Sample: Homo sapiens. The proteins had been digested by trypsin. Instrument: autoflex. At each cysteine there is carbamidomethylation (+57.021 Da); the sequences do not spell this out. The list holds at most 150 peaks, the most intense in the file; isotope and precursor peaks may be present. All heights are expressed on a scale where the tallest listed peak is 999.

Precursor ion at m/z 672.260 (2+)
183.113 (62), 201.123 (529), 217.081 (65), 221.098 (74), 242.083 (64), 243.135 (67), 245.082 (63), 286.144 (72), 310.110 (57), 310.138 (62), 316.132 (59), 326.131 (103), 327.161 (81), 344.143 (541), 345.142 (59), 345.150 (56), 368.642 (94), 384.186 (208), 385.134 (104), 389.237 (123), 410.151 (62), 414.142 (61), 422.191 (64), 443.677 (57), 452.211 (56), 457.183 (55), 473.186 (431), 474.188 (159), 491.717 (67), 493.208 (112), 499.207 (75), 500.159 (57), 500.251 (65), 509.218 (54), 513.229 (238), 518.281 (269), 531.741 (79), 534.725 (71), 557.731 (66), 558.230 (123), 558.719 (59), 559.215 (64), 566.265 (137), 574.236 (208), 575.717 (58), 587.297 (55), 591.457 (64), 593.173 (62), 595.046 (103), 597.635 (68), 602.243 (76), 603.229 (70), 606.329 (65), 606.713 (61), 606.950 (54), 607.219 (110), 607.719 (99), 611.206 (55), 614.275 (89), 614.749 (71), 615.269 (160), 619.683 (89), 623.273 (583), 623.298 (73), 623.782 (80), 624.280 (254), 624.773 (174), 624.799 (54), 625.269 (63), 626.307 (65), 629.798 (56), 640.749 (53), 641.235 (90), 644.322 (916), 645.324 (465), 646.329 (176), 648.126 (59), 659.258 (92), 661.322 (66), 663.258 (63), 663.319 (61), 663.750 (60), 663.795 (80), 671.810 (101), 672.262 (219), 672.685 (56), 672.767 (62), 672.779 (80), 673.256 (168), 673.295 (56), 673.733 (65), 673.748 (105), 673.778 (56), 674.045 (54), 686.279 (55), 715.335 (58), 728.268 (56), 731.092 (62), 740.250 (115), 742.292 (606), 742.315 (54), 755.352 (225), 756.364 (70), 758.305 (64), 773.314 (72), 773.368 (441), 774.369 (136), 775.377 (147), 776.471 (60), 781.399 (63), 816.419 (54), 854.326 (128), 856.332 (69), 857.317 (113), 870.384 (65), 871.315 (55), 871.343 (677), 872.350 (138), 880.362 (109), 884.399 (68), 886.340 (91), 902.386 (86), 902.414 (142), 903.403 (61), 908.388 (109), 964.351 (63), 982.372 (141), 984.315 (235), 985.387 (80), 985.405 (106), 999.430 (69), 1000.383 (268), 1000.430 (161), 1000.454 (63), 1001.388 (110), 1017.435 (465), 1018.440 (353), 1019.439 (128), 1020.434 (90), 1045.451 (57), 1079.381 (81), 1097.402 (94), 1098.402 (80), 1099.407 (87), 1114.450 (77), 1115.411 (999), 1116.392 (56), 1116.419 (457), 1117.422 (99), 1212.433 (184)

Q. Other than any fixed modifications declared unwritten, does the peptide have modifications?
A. Yes. Modification list: phosphorylation on S7.

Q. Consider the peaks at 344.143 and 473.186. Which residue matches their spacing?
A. It works out to 129.043, which fits glutamate (E) (residue mass 129.043).

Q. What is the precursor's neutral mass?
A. Using (m/z − 1.00728) × 2, the mass is 1342.505 Da.

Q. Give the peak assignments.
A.
y3 +KEL: 389.237
y4 +E: 518.281
y6 +GS[Phospho]: 742.292
y7 +E: 871.343
y8 +E: 1000.383
y9 +D: 1115.411
y10(2+) +L: 614.749
b3 +DLD: 344.143
b4 +E: 473.186
b6 +EG: 659.258
b10: 1212.433
b10(2+): 606.713
y2-H2O: 243.135
y5-H3PO4: 587.297
y6-H3PO4: 644.322
y7-H3PO4: 773.368
y7-NH3: 854.326
y8-H3PO4: 902.414
y8-H2O: 982.372
y9-H3PO4: 1017.435
y9-H2O: 1097.402
y9-H3PO4(2+): 509.218
b3-H2O: 326.131
b6-H2O: 641.235
b7-H3PO4: 728.268
b8-H3PO4: 857.317
b9-H3PO4: 985.405
b9-H3PO4(2+): 493.208
b10-H3PO4: 1114.450
b10-H3PO4(2+): 557.731
a2: 201.123
precursor-H3PO4(2+): 623.273
precursor-H2O(2+): 663.258
precursor-NH3(2+): 663.750
precursor(2+): 672.262
b4 iso1: 474.188
y6-H3PO4 iso1: 645.324
y6-H3PO4 iso2: 646.329
precursor(2+) iso1: 672.767
y7-H3PO4 iso1: 774.369
y7 iso1: 872.350
y8 iso1: 1001.388
y9-H3PO4 iso1: 1018.440
y9-H3PO4 iso2: 1019.439
y9-H3PO4 iso3: 1020.434
y9-H2O iso1: 1098.402
y9-H2O iso2: 1099.407
y9 iso1: 1116.419
y9 iso2: 1117.422

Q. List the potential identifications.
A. DLDEEGS[Phospho]EKEL (secure, 99%)

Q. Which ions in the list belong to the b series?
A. b3, b4, b6 and b10.